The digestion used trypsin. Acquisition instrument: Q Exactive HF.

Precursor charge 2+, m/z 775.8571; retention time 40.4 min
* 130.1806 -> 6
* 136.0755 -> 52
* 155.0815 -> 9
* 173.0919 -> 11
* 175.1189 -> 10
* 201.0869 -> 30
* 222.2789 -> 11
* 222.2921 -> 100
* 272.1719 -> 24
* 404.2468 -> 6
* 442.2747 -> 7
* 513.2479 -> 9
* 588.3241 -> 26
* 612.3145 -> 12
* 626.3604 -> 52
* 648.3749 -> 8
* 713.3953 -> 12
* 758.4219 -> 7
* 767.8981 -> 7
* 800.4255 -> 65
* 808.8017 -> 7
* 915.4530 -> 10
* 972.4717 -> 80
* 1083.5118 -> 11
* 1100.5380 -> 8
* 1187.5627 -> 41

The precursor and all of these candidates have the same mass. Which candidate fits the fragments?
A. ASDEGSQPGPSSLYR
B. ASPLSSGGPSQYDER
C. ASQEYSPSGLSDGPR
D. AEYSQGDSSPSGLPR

AEYSQGDSSPSGLPR, candidate D. The matched b and y ions number 1 for A, 1 for B, 3 for C and 11 for D.

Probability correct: 0.99
Assignments:
* 972.4717 = y10
* 800.4255 = y8
* 136.0755 = immonium Y
* 626.3604 = y6
* 1187.5627 = y12
* 201.0869 = b2
* 272.1719 = y2
* 713.3953 = y7
* 173.0919 = a2
* 1083.5118 = y11-17
* 915.4530 = y9
* 175.1189 = y1
* 1100.5380 = y11
* 442.2747 = y4